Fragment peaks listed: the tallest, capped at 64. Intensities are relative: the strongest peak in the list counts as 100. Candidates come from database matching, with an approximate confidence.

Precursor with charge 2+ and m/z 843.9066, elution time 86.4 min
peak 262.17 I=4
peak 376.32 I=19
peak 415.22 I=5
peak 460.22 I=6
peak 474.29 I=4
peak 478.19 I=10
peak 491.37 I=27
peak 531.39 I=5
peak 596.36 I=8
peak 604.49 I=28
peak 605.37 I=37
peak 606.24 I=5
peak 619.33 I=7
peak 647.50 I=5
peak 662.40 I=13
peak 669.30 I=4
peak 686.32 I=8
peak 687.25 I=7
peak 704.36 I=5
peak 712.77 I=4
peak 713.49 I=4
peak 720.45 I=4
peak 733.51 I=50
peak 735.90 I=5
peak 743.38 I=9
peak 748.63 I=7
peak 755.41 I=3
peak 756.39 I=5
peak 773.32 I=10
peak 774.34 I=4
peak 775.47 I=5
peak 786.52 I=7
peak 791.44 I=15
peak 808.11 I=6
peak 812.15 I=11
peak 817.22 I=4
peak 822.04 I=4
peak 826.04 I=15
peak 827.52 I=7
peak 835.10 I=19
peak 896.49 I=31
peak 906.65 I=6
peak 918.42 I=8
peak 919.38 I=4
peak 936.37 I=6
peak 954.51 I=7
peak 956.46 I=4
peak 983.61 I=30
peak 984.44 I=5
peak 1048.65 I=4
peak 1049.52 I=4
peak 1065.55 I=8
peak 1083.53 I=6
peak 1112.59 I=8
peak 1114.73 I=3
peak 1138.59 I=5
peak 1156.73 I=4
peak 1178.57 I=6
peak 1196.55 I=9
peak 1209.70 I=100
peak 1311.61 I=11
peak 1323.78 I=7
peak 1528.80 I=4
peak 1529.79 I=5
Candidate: ESFNPESYELDK[TMT6plex] (very high)
Elemental formula: C72[13C]4H112N15[15N]O27
Theoretical neutral mass: 1685.7987 Da
Share of listed intensity explained: 71%
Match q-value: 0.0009
Protein: Selenide, water dikinase 1 (SEPHS1, P49903)
Location: 5-16
Taxon: Homo sapiens
Residues the ladder does not order: E1-S2
Peak annotations: y1 +K[TMT6plex] = 376.32 | y2 +D = 491.37 | y3 +L = 604.49 | y4 +E = 733.51 | y5 +Y = 896.49 | y6 +S = 983.61 | y7 +E = 1112.59 | y8 +P = 1209.70 | y8(2+) = 605.37 | y9 +N = 1323.78 | y9(2+) = 662.40 | y10(2+) +F = 735.90 | b4 = 478.19 | b6 +PE = 704.36 | b7 +S = 791.44 | b8 +Y = 954.51 | b9 +E = 1083.53 | b10 +L = 1196.55 | b11 +D = 1311.61 | y2-NH3 = 474.29 | b4-H2O = 460.22 | b6-H2O = 686.32 | b7-H2O = 773.32 | b8-H2O = 936.37 | b9-H2O = 1065.55 | b10-H2O = 1178.57 | parent-H2O(2+) = 835.10 | y6 isotope = 984.44

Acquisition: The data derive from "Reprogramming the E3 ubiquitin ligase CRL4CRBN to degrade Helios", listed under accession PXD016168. Sample source (organism): Homo sapiens. The sample: run type: fraction series; strain: Jurkat; material: cells; health: T-cell acute lymphoblastic leukemia cell line; time: 4 hours; tmt channels: vehicle (DMSO) x3, ALV1 1 µM, ALV2 1 µM; fraction: 23. Proteins were proteolysed with trypsin. Precursors were fragmented using CID; instrument: Orbitrap Fusion Lumos. Fragment masses are of low resolution, good to about 0.5 m/z.